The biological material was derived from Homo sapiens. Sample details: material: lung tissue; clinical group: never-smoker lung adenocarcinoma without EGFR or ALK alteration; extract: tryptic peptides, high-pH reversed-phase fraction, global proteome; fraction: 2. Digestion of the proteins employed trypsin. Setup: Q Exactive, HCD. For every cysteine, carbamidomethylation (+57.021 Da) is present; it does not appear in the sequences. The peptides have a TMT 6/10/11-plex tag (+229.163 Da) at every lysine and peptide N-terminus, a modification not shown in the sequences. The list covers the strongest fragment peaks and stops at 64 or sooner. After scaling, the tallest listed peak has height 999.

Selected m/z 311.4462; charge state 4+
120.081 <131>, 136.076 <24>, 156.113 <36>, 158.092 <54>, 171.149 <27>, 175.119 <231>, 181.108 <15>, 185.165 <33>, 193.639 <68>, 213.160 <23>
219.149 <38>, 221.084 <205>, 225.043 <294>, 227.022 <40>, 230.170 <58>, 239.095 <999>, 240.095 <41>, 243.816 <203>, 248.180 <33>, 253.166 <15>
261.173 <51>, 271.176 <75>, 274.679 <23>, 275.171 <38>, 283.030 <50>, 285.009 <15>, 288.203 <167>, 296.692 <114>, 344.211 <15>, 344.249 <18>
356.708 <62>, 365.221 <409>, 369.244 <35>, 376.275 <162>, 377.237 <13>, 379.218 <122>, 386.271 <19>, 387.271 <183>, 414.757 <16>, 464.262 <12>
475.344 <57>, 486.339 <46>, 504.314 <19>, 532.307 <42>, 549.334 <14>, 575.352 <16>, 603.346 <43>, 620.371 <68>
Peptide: RYAHVVLR, probability 99%
Elemental formula: C54[13C]4H96N17[15N]O12 | Mass error: -0.2 ppm | Intensity explained: 28% | Protein: Small ribosomal subunit protein uS13 (RPS18, P62269) | Stretches of unproven order: none
Fragment matches:
| m/z | ion |
|---|---|
| 175.119 | y1 |
| 288.203 | y2 |
| 387.271 | y3 |
| 486.339 | y4 |
| 386.271 | b1 |
| 193.639 | b1 2+ |
| 549.334 | b2 |
| 275.171 | b2 2+ |
| 620.371 | b3 |
| 379.218 | b4 2+ |
| 158.092 | y1-NH3 |
| 271.176 | y2-NH3 |
| 532.307 | b2-NH3 |
| 603.346 | b3-NH3 |
| 136.076 | imm. Y |
| 230.170 | intact tag |